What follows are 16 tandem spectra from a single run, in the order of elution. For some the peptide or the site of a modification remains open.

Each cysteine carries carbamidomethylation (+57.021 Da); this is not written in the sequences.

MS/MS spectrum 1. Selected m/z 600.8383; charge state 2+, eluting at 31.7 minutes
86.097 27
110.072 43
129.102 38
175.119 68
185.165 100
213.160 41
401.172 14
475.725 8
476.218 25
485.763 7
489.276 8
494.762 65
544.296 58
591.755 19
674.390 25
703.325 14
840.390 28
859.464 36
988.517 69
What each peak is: {"a2": 185.165, "y10": 988.517, "y1": 175.119, "y10++": 494.762, "y11++": 544.296, "b2": 213.160, "imm(L/I)": 86.097, "y7": 674.390, "y5": 489.276}
Match: IVEGQGKGASVR - highly likely, 95%
Elemental formula: C50H89N17O17
Calculated monoisotopic mass: 1199.6622 Da
Precursor mass error: -0.2 ppm

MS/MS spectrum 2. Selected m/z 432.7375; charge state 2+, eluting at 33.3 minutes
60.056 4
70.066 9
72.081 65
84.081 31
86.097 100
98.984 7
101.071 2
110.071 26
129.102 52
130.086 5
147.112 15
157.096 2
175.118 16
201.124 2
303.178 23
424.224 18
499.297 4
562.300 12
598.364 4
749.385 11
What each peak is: {"imm(K-NH3)": 84.081, "y2": 303.178, "parent-NH3++": 424.224, "y1": 175.118, "b6": 562.300, "imm(Q)": 101.071}
Match: KGFAASQR - about even, 55%

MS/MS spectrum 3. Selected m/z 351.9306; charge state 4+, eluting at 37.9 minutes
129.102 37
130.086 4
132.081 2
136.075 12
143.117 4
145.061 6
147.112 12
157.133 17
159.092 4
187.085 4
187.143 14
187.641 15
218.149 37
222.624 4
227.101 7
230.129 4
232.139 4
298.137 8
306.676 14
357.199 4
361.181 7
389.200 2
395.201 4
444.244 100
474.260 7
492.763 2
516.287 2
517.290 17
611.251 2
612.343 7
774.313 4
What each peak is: {"y1-H2O": 129.102, "y2": 218.149, "y1": 147.112, "y1-NH3": 130.086, "b7++": 357.199, "imm(W)": 159.092}
Match: ASDVARLWQCAK - about even, 55%

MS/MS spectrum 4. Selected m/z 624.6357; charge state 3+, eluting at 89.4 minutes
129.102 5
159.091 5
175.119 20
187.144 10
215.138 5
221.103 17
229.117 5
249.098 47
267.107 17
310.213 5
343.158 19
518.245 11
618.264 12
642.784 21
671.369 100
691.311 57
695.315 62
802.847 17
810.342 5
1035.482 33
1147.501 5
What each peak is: {"y12++": 691.311, "y11++": 642.784, "y1": 175.119, "a2": 187.144, "b3-H2O": 310.213, "y10": 1147.501, "b2": 215.138}
Match: LTLYPHGGHCGNLNYR - more likely than not, 65%; alternatively LTLYPHGGHCGNINYR - less likely, 25%
The sequence fits with Ile and with Leu.

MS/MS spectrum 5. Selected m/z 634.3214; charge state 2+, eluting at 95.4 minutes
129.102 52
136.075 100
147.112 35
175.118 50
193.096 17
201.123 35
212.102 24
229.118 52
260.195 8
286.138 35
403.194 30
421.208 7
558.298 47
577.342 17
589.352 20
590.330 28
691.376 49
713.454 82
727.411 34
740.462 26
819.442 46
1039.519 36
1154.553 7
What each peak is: {"imm(Y)": 136.075, "y1-H2O": 129.102, "b2": 229.118, "y6": 691.376, "y7": 819.442, "y9": 1039.519, "a2": 201.123, "b3": 286.138, "y1": 147.112, "y5": 590.330, "y2": 260.195, "y10": 1154.553}
Match: LDGYQTCAVIK - almost certain, 98%
Elemental formula: C55H90N14O18S
Calculated monoisotopic mass: 1266.6278 Da
Precursor mass error: +0.3 ppm

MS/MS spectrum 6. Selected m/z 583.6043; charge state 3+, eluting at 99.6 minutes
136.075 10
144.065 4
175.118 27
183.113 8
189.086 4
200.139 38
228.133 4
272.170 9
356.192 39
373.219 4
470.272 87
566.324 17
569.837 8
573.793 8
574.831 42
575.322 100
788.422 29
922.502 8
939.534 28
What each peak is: no assignments
Match: none found

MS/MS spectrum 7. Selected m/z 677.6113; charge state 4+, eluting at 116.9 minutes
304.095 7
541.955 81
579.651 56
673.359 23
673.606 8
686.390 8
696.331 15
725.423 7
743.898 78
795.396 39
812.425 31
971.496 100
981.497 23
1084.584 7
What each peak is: no assignments
Match: not identified

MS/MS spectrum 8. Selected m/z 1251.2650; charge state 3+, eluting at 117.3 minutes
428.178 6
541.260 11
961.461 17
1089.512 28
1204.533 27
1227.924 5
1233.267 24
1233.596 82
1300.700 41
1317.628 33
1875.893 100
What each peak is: no assignments
Match: unidentified

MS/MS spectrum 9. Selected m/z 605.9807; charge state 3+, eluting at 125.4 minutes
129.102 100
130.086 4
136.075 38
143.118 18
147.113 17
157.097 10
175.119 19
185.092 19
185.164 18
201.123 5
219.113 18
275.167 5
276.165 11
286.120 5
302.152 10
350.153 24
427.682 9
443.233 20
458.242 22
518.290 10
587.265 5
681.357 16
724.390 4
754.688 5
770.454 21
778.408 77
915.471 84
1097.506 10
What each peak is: {"y6": 778.408, "imm(Y)": 136.075, "y1": 175.119, "b5": 681.357, "y2": 276.165, "y4": 518.290}
Match: KYFIEQQTPYIETR - highly likely, 90%
Elemental formula: C84H126N20O25
Calculated monoisotopic mass: 1814.9203 Da
Precursor mass error: -0.0 ppm

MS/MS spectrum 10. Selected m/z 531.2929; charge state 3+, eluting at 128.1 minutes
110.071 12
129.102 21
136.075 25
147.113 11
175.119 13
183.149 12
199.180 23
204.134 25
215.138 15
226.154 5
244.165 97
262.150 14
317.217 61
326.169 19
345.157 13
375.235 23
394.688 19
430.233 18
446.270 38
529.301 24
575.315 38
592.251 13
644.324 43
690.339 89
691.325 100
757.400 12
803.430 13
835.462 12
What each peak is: {"y2": 244.165, "y6": 644.324, "y5": 529.301, "a2": 199.180, "y1-H2O": 129.102, "y4": 430.233, "b7": 835.462, "y7": 757.400, "imm(H)": 110.071, "y1": 147.113, "y2-H2O": 226.154}
Match: LLEHTLQIDVGEPK - highly likely, 90%
Elemental formula: C71H118N18O23
Calculated monoisotopic mass: 1590.8617 Da
Precursor mass error: -3.0 ppm

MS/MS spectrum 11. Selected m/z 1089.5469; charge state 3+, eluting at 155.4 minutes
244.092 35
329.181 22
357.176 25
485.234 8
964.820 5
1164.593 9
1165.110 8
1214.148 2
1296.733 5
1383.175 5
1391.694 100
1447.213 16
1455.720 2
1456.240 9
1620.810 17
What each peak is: {"y27++": 1391.694, "b3": 244.092, "b4": 357.176, "a4": 329.181, "y28-NH3++": 1447.213, "y23++": 1164.593, "b5": 485.234, "y13": 1296.733, "y27-NH3++": 1383.175, "y28++": 1455.720, "y24++": 1214.148}
Match: DAGIQPEEVSYINAHGTSTPAGDVAEVAAIKR - about even, 60%

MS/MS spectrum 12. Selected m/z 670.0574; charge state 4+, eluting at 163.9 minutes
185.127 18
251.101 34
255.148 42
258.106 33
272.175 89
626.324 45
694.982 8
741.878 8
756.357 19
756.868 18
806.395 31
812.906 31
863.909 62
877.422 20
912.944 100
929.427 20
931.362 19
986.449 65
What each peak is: {"a2": 272.175, "y16++": 986.449, "y14++": 863.909, "QE internal": 258.106, "y13++": 806.395, "y15++": 929.427, "AI internal": 185.127, "y12++": 741.878}
Match: WIDYQNMDEAQEREHMLEAIR - highly likely, 90%
Elemental formula: C114H173N33O38S2
Calculated monoisotopic mass: 2676.2061 Da
Precursor mass error: -2.1 ppm

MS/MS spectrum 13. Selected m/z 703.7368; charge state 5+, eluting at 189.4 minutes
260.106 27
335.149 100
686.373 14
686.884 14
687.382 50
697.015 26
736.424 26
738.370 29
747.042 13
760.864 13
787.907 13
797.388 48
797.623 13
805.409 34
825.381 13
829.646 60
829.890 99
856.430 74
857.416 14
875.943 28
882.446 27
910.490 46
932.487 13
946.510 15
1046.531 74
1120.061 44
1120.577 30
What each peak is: no assignments
Match: no peptide assigned

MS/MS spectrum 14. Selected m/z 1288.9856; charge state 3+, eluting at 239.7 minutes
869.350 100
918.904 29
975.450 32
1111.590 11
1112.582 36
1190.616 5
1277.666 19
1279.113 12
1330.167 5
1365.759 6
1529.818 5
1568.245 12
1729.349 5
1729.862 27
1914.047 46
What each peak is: no assignments
Match: no peptide assigned

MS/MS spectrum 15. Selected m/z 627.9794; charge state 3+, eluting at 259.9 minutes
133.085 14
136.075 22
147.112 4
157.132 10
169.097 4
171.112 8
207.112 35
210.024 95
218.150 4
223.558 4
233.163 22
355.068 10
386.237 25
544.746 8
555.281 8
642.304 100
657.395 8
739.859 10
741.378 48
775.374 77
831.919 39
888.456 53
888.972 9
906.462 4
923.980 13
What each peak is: no assignments
Match: unidentified

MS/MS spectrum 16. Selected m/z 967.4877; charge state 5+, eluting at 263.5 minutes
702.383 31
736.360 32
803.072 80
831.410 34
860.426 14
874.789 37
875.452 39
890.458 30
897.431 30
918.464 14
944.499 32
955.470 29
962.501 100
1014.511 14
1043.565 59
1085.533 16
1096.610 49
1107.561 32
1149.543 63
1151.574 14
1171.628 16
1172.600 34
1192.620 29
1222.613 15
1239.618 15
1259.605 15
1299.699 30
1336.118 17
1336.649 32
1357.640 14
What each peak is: no assignments
Match: no reliable match

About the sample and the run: The origin of the sample is Pseudomonas putida KT2440. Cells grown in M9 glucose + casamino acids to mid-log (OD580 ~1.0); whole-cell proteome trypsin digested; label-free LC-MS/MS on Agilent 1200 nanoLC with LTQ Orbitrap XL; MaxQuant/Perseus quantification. Sample conditions: strain: PaW85 (KT2440 isogenic); material: whole cells; genotype: rluA deletion; medium: M9 glucose + casamino acids; time: mid-log phase. Cleavage enzyme: trypsin. The instrument was LTQ Orbitrap XL.